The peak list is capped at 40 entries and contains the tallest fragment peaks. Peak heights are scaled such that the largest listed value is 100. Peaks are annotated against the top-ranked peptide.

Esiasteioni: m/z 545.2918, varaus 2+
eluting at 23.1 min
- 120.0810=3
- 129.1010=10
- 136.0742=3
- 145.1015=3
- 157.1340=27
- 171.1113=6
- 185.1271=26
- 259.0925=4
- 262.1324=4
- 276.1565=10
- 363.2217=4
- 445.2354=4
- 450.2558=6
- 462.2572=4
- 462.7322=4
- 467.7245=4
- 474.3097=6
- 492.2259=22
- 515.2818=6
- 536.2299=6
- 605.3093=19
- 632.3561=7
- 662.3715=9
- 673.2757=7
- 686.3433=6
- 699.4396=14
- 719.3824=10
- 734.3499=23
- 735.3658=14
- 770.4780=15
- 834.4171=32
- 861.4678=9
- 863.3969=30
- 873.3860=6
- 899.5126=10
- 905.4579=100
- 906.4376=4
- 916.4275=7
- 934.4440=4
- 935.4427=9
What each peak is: 462.26 y4, 632.36 y6, 719.38 y7, 834.42 y8, 905.46 y9, 185.13 b2, 129.10 y1-H2O, 445.24 y4-NH3, 157.13 a2, 171.11 int(GL)
Potential peptides: {"ALADSGLTVDK": "confident"}
PTMs: none; Calculated mass: 1088.5714 Da; Error: -2.1 ppm; Backbone bonds with an ion: 5 of 10; Taxon: Actinidia chinensis; Observed mass: 1088.569 Da

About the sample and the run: Sample from Actinidia chinensis. Experimental condition: material: extracellular vesicles from pollen; treatment: germinated pollen; medium: germination medium (10% sucrose, boric acid, calcium nitrate). Enzyme used for proteolysis: trypsin. The experiment used TripleTOF 6600 as its mass spectrometer.